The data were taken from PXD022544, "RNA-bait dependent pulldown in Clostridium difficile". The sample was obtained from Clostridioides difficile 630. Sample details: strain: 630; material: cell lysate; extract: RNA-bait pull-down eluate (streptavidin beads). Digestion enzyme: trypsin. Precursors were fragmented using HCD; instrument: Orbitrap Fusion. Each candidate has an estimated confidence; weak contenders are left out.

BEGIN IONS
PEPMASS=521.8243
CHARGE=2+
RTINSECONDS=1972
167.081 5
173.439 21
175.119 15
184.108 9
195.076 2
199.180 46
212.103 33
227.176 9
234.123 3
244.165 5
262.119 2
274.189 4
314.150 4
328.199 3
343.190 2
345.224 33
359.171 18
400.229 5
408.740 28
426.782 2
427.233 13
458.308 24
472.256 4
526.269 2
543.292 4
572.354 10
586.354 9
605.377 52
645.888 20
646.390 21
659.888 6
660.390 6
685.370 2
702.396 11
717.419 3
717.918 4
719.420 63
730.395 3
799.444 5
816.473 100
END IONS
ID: LLPNFIAVR (0.99)
Modifications: none; Chemical formula: C50H83N13O11; Calculated monoisotopic mass: 1041.6335 Da; Explained intensity: 77%; Cleavages seen: 7 of 8; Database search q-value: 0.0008; Protein: Glycine--tRNA ligase beta subunit (glyS, Q182B8); Protein's organism: Clostridioides difficile; Measured neutral mass: 1041.634 Da
Explained peaks:
- 816.473: y(7)
- 719.420: y(6)
- 605.377: y(5)
- 199.180: a(2)
- 212.103: PN internal
- 345.224: y(3)
- 408.740: y(7)^2+
- 458.308: y(4)
- 359.171: PNF internal
- 175.119: y(1)
- 702.396: y(6)-NH3
- 227.176: b(2)
- 184.108: PN-CO internal
- 400.229: y(7)-NH3^2+
- 799.444: y(7)-NH3
- 274.189: y(2)
- 543.292: PNFIA internal
- 472.256: LPNF internal
- 328.199: y(3)-NH3
- 234.123: NF-CO internal
- 262.119: NF internal